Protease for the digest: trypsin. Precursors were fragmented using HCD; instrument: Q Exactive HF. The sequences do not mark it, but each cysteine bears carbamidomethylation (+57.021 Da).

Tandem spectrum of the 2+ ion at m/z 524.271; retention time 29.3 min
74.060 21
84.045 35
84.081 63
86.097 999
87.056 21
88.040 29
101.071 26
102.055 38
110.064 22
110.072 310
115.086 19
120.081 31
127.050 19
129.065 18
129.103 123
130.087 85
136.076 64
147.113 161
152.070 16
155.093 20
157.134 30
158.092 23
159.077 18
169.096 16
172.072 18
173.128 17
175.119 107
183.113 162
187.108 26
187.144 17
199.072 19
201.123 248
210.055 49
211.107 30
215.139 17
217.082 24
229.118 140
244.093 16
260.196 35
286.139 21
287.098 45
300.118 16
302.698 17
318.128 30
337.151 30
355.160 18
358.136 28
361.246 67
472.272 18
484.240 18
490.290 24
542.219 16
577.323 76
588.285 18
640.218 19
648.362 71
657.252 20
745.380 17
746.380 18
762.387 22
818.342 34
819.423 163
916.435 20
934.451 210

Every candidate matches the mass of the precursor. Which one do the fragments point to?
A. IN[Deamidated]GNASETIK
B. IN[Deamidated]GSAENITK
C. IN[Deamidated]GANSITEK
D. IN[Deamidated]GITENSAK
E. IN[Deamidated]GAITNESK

Choice A (IN[Deamidated]GNASETIK).

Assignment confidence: confident, 99%
Annotated peaks: 86.097 imm L/I | 201.123 a2 | 934.451 y9 | 819.423 y8 | 147.113 y1 | 229.118 b2 | 129.103 y1-H2O | 130.087 y1-NH3 | 577.323 y5 | 648.362 y6 | 361.246 y3 | 84.081 imm K-NH3 | 287.098 int. N[Deamidated]GN | 102.055 imm E | 84.045 imm E-H2O | 260.196 y2 | 211.107 b2-H2O | 318.128 int. SET | 358.136 int. N[Deamidated]GNA | 217.082 int. SE | 490.290 y4 | 762.387 y7 | 74.060 imm T | 87.056 imm N | 286.139 b3 | 916.435 y9-H2O | 199.072 int. SE-H2O | 159.077 int. AS | 472.272 y4-H2O | 172.072 int. GN | 215.139 int. TI | 745.380 y7-NH3 | 187.144 int. TI-CO | 300.118 int. SET-H2O